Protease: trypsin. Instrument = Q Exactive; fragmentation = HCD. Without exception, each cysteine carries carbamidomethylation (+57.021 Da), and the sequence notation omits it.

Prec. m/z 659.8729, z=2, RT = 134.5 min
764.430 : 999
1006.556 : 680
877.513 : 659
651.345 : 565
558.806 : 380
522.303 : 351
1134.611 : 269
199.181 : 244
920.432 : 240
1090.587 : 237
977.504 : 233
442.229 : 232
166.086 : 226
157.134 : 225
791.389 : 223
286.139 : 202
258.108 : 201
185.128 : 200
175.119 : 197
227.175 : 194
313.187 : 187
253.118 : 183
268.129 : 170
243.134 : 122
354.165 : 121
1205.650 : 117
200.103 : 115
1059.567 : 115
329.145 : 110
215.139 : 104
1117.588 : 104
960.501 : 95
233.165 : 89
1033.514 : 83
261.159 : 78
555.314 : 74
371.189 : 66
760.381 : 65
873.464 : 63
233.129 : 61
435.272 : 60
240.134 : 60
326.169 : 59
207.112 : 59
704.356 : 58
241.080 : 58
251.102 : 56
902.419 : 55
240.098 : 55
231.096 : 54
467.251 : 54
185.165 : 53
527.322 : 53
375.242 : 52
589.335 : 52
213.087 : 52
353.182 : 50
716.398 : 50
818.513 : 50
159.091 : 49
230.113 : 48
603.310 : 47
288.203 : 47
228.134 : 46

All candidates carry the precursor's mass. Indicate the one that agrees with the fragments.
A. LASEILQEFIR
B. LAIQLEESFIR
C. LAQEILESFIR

Candidate C, LAQEILESFIR. Ion types: b and y; matched: 6 for A, 8 for B and 14 for C.

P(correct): 0.99
Peaks accounted for: 157.134 a2, 175.119 y1, 185.128 b2, 199.181 IL-CO internal, 200.103 AQ internal, 215.139 EI-CO internal, 227.175 IL internal, 230.113 QE-CO internal, 240.098 QE-H2O internal, 243.134 EI internal, 258.108 QE internal, 288.203 y2, 313.187 b3, 329.145 AQE internal, 353.182 QEI-H2O internal, 371.189 QEI internal, 435.272 y3, 442.229 b4, 522.303 y4, 527.322 a5, 555.314 b5, 558.806 y9-H2O++, 651.345 y5, 764.430 y6, 877.513 y7, 1006.556 y8, 1117.588 y9-NH3, 1134.611 y9, 1205.650 y10
Probable co-eluting peptide: FIVSLEDDLLR, charge 2, m/z 660.36; its peaks: 261.159 b2, 760.381 y6, 873.464 y7, 960.501 y8, 1059.567 y9